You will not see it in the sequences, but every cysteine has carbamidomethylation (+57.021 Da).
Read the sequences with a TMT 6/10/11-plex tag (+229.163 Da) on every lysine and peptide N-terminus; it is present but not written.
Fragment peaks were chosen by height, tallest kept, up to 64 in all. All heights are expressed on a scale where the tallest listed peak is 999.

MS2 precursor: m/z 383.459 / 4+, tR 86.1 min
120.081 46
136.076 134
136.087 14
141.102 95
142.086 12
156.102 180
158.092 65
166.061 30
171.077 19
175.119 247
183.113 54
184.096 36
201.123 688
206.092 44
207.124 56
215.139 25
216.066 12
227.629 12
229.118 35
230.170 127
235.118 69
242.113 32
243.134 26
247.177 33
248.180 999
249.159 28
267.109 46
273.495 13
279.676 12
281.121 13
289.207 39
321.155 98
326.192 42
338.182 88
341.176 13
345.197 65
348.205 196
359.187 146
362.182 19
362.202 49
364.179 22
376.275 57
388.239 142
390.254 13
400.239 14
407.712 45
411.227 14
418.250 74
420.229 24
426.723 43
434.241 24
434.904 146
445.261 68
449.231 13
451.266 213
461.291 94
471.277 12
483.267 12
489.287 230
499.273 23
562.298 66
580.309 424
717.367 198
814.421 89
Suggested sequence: DIASTPHELYR (prob. 0.99)
Cleavages seen: 7 of 10
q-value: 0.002
Source protein: Collagen alpha-2(VI) chain (COL6A2, P12110)
Location: 203-213
Protein's organism: Homo sapiens
Measured neutral mass: 1529.807 Da
Order not fixed by the main ion series: I2-T5
Interpreted peaks:
120.081 46 unknown
136.076 134 imm(Y)
136.087 14 unknown
141.102 95 unknown
142.086 12 unknown
156.102 180 unknown
158.092 65 y1-17
166.061 30 unknown
171.077 19 unknown
175.119 247 y1
183.113 54 unknown
184.096 36 unknown
201.123 688 unknown
206.092 44 unknown
207.124 56 unknown
215.139 25 unknown
216.066 12 unknown
227.629 12 unknown
229.118 35 unknown
230.170 127 whole tag
235.118 69 unknown
242.113 32 unknown
243.134 26 unknown
247.177 33 unknown
248.180 999 unknown
249.159 28 unknown
267.109 46 unknown
273.495 13 unknown
279.676 12 unknown
281.121 13 unknown
289.207 39 unknown
321.155 98 y2-17
326.192 42 unknown
338.182 88 y2
341.176 13 unknown
345.197 65 b1
348.205 196 unknown
359.187 146 y5(2+)
362.182 19 unknown
362.202 49 unknown
364.179 22 unknown
376.275 57 unknown
388.239 142 unknown
390.254 13 unknown
400.239 14 unknown
407.712 45 y6(2+)
411.227 14 unknown
418.250 74 unknown
420.229 24 unknown
426.723 43 unknown
434.241 24 y3-17
434.904 146 unknown
445.261 68 unknown
449.231 13 y7-18(2+)
451.266 213 y3
461.291 94 unknown
471.277 12 unknown
483.267 12 unknown
489.287 230 unknown
499.273 23 unknown
562.298 66 y4-18
580.309 424 y4
717.367 198 y5
814.421 89 y6

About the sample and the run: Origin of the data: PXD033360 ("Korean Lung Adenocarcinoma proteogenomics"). The material is from Homo sapiens. The sample: material: lung tissue; clinical group: never-smoker lung adenocarcinoma without EGFR or ALK alteration; extract: tryptic peptides, high-pH reversed-phase fraction, global proteome; fraction: 6. Enzyme: trypsin. For these measurements the instrument was Q Exactive and fragmentation was done by HCD.